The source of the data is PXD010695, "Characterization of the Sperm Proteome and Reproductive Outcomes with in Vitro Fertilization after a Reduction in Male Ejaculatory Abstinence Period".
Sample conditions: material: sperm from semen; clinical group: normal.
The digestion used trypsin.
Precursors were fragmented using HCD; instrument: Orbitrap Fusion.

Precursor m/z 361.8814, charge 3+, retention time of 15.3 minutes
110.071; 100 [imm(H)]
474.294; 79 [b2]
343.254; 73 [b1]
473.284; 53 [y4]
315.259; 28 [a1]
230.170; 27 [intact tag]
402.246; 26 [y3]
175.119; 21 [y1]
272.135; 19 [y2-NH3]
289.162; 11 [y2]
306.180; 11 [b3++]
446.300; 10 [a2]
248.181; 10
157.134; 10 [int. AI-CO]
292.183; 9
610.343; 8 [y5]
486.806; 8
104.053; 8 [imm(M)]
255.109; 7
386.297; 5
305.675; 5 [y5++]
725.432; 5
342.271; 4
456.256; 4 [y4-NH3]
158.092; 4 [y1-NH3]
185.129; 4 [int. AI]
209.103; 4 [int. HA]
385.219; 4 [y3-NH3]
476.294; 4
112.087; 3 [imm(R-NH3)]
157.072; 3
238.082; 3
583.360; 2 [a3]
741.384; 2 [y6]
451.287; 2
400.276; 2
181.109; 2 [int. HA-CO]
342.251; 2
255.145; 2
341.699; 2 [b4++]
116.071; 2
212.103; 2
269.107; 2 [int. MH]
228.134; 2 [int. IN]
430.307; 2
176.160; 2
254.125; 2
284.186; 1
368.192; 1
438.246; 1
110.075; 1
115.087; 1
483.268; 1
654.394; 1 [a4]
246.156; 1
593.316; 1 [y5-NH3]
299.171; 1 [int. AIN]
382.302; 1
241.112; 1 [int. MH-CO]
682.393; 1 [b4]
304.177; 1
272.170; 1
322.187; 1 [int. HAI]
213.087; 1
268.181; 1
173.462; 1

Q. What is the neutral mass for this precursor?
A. 1082.622 Da, where the mass equals 3 times (m/z − 1.00728).

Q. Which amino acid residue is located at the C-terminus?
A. R = arginine.

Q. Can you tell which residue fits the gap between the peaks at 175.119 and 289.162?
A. Difference 114.043, in line with asparagine (N) (residue mass 114.043).

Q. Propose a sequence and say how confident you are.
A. [TMT6plex]-IMHAINR
How sure: 99%
Close rivals: none close